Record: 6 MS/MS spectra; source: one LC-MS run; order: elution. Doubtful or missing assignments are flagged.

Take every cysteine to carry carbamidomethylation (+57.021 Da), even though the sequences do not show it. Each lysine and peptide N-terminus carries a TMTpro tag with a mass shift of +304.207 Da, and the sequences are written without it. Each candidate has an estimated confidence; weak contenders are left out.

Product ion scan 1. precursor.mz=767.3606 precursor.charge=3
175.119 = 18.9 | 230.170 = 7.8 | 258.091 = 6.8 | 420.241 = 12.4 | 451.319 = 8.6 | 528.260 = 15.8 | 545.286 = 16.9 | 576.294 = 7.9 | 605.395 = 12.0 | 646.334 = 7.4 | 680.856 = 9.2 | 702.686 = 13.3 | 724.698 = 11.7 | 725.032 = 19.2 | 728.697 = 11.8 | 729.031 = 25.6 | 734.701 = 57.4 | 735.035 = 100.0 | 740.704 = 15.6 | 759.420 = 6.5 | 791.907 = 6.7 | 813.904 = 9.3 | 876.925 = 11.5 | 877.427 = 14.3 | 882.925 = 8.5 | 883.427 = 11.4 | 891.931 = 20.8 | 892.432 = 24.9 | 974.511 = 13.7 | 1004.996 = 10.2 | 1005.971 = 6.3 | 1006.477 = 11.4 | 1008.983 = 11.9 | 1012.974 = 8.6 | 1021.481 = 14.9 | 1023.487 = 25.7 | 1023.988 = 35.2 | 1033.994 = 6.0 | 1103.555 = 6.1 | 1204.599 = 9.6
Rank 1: DSS(ph)HERTESQLTPCIR (about even) or DS(ph)SHERTESQLTPCIR (less likely)
The site of the modification is ambiguous.
Fragment matches (first sequence): 175.119 is y1 | 545.286 is y4 | 646.334 is y5 | 759.420 is y6 | 974.511 is y8 | 1103.555 is y9 | 1204.599 is y10 | 680.856 is y11 2+ | 813.904 is y13 2+ | 420.241 is b1 | 528.260 is y4-NH3 | 891.931 is y15-H3PO4 2+ | 576.294 is b3-H3PO4 | 734.701 is prec-H3PO4 3+ | 735.035 is prec-H3PO4 3+ isotope | 892.432 is y15-H3PO4 2+ isotope

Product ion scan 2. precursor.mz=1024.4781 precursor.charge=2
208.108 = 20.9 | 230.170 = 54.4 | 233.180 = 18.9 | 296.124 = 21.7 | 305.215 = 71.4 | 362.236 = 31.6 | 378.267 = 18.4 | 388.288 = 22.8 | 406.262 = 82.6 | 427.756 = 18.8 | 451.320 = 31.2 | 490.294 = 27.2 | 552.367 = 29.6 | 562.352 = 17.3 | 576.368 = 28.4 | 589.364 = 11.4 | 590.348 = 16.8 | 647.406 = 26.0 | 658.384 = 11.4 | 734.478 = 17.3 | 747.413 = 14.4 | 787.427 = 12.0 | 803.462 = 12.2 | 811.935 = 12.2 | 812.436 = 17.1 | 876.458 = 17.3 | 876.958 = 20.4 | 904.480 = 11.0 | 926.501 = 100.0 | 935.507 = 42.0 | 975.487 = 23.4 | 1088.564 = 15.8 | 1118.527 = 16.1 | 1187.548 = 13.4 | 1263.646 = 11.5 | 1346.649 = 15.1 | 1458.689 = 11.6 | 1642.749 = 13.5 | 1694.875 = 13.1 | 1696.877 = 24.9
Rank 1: GQVS(ph)ESEDS(ph)ITK (highly likely) or GQVSES(ph)EDS(ph)ITK (less likely)
The site of the modification is ambiguous.
Bonds covered: 5 of 11
Fragment matches (first sequence): 451.320 is y1 | 552.367 is y2 | 362.236 is b1 | 490.294 is b2 | 589.364 is b3 | 734.478 is y4-H3PO4 | 658.384 is b4-H3PO4 | 787.427 is b5-H3PO4 | 1118.527 is b8-H3PO4 | 975.487 is prec-H3PO4 2+ | 305.215 is whole tag

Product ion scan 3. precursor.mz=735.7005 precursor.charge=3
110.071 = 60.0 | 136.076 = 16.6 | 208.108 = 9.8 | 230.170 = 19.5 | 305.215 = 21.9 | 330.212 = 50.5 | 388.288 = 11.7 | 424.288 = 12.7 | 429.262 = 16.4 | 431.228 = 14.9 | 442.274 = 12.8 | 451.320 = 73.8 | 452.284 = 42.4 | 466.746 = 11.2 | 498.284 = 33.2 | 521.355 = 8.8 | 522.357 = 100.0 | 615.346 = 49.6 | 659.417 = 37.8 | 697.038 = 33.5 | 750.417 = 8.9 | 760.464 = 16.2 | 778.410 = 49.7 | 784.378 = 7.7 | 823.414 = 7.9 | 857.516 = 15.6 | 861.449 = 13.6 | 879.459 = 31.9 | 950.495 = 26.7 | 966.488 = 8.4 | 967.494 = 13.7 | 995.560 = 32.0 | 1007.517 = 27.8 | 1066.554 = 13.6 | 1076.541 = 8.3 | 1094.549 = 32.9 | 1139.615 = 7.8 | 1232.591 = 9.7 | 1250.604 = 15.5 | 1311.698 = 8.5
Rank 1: FYYTAGSSS(ph)PTHAK (highly likely) or FYYTAGSS(ph)SPTHAK (less likely)
The site of the modification is ambiguous.
Bonds covered: 12 of 13; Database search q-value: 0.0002
Fragment matches (first sequence): 451.320 is y1 | 522.357 is y2 | 659.417 is y3 | 330.212 is y3 2+ | 760.464 is y4 | 857.516 is y5 | 429.262 is y5 2+ | 452.284 is b1 | 615.346 is b2 | 778.410 is b3 | 879.459 is b4 | 950.495 is b5 | 1007.517 is b6 | 1094.549 is b7 | 861.449 is b4-H2O | 1076.541 is b7-H2O | 1250.604 is b9-H3PO4 | 424.288 is a1 | 750.417 is a3 | 1066.554 is a7 | 110.071 is immonium H | 136.076 is immonium Y | 305.215 is whole tag

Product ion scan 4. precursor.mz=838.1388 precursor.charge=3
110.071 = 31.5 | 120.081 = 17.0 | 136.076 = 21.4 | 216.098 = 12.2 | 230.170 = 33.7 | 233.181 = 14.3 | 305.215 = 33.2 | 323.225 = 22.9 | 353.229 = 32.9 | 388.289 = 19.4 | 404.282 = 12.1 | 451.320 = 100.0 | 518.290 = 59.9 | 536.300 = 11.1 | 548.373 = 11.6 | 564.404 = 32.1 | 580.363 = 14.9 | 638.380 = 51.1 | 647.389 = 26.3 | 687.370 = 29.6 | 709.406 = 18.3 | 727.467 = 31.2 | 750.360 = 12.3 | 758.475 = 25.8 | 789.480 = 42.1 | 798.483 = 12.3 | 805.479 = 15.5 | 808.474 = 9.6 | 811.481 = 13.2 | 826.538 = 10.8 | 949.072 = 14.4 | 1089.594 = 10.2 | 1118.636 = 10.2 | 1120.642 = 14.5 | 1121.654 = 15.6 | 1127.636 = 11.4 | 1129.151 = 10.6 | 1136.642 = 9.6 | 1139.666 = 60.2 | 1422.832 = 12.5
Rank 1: SGS(ph)PKLDPSEVYLK (more likely than not) or S(ph)GSPKLDPSEVYLK (less likely)
The site of the modification is ambiguous.
Fragment matches (first sequence): 451.320 is y1 | 564.404 is y2 | 727.467 is y3 | 826.538 is y4 | 1139.666 is y7 | 949.072 is y11 2+ | 687.370 is b7 2+ | 1121.654 is y7-H2O | 518.290 is b3-H3PO4 | 638.380 is b7-H3PO4 2+ | 805.479 is prec-H3PO4 3+ | 758.475 is int PKLD | 136.076 is immonium Y | 305.215 is whole tag

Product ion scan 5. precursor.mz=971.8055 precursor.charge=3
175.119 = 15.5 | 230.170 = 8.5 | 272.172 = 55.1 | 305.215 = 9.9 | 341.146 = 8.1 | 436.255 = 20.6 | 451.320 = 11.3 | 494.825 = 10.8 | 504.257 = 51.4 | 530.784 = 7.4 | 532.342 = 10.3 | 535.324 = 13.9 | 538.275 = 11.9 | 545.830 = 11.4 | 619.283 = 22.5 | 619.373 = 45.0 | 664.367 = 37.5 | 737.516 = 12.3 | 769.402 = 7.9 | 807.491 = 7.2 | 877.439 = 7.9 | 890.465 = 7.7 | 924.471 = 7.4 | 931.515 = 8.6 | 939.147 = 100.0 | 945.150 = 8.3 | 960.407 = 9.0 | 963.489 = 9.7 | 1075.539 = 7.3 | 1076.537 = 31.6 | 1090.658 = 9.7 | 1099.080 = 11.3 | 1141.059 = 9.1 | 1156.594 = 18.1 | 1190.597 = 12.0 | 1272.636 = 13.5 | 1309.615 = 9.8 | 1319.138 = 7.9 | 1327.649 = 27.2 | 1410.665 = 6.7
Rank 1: MVEPENAVTITPLRPEDDYS(ph)PR (highly likely)
Bonds covered: 9 of 21
Fragment matches: 175.119 is y1 | 272.172 is y2 | 436.255 is b1 | 535.324 is b2 | 664.367 is b3 | 890.465 is b5 | 1075.539 is b7 | 1099.080 is b17 2+ | 1156.594 is b18 2+ | 504.257 is y4-H3PO4 | 619.283 is y5-H3PO4 | 960.407 is y8-H3PO4 | 963.489 is y17-H3PO4 2+ | 1076.537 is y19-H3PO4 2+ | 1141.059 is y20-H3PO4 2+ | 1190.597 is y21-H3PO4 2+ | 1272.636 is b20-H3PO4 2+ | 939.147 is prec-H3PO4 3+ | 341.146 is int PEN | 305.215 is whole tag

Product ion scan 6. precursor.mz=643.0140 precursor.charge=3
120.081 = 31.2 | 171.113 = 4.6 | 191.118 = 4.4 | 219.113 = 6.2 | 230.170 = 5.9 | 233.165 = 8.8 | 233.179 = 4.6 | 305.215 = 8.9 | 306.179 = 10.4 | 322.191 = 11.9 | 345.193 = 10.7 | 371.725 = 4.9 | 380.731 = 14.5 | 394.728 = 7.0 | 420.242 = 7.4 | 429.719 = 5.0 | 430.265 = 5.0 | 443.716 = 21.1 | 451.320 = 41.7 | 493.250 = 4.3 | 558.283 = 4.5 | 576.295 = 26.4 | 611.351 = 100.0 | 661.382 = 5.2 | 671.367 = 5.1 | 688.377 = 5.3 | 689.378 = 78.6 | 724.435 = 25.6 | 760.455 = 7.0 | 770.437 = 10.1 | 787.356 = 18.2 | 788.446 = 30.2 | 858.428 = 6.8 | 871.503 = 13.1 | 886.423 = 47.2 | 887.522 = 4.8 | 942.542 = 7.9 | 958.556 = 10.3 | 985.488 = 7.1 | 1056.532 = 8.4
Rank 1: DSS(ph)LVVAFICK (about even) or DS(ph)SLVVAFICK (about even)
The site of the modification is ambiguous.
Fragment matches (first sequence): 451.320 is y1 | 611.351 is y2 | 306.179 is y2 2+ | 724.435 is y3 | 871.503 is y4 | 942.542 is y5 | 420.242 is b1 | 787.356 is b4 | 886.423 is b5 | 985.488 is b6 | 1056.532 is b7 | 576.295 is b3-H3PO4 | 689.378 is b4-H3PO4 | 788.446 is b5-H3PO4 | 887.522 is b6-H3PO4 | 958.556 is b7-H3PO4 | 858.428 is a5 | 171.113 is int VA | 191.118 is int AF-CO | 219.113 is int AF | 120.081 is immonium F | 305.215 is whole tag

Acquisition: The sample under study is from Homo sapiens. Recorded for this sample: strain: HEC-50B; material: cells; time: 12 days culture; extract: phosphopeptides (Fe-NTA enrichment); mixed conditions: wild type and MAPK14 knockout, 2D monolayer and 3D spheroid; fraction: 4. Peptides were produced with trypsin as the protease. Setup: Orbitrap Exploris 480, HCD.